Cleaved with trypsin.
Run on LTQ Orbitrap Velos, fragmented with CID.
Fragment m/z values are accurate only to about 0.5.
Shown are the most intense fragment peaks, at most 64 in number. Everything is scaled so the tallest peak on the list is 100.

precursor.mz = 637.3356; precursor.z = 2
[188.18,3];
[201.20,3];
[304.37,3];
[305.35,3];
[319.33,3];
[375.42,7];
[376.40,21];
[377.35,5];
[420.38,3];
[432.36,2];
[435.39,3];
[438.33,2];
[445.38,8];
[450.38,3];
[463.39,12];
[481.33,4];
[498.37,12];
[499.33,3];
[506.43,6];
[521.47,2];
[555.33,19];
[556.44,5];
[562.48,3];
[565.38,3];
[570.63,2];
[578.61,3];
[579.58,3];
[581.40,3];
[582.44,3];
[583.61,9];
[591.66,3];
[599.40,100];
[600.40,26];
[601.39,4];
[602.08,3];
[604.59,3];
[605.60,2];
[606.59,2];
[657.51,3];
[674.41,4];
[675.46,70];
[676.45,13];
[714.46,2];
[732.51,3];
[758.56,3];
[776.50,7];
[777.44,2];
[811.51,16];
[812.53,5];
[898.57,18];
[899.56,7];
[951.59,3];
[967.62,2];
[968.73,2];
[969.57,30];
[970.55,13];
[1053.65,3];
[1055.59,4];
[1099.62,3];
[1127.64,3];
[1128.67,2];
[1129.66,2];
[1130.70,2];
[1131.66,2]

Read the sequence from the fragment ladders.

Precursor m/z = 637.3356, charge = 2+, neutral mass = 1272.657 Da.

y series, read from the C-terminus, starting from water plus a proton (19.018):
y2 304.37: +285.35 = possibly E + R, or V + W (order not shown)
y4 498.37: +194.00 = possibly G + H, or P + P (order not shown)
y5 599.40: +101.03 = T
y6 714.46: +115.06 = D
y7 811.51: +97.05 = P
y8 898.57: +87.06 = S
Mass difference, last y ion to MH+: 375.09 = A with the terminal +304.21

b series (read from the N-terminus; start 1.007, a proton):
b1 376.40: +375.39 = A with the terminal +304.21
b2 463.39: +86.99 = S
b4 675.46: +212.07 = possibly D + P, or L/I + V (order not shown)
b5 776.50: +101.04 = T
b(n) 1099.62: +323.12 = possibly C(+57.02) + Y, or H + W (order not shown)
Last b -> MH+ - H2O (whole peptide): 156.03 = R

Given the precursor mass, the b ion at 1099.62 and the y ion at 304.37 break bonds that are 129.32 apart: E

These steps get as far as [+304.2054]-ASPDT[gap 194.00]ER, leaving the gaps open.

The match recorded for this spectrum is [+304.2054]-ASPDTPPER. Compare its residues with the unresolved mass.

PP weighs 194.106, for the gap of 194.00.
Whole peptide: calculated 1272.662 Da, measured 1272.657.

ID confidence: near certain
Fragment matches:
304.37 y2
498.37 y4
599.40 y5
714.46 y6
811.51 y7
898.57 y8
376.40 b1
463.39 b2
675.46 b4
776.50 b5
1099.62 b8
481.33 y4-NH3
581.40 y5-H2O
445.38 b2-H2O
657.51 b4-H2O
758.56 b5-H2O
435.39 a2
377.35 b1 iso1
499.33 y4 iso1
600.40 y5 iso1
676.45 b4 iso1
777.44 b5 iso1
812.53 y7 iso1
899.56 y8 iso1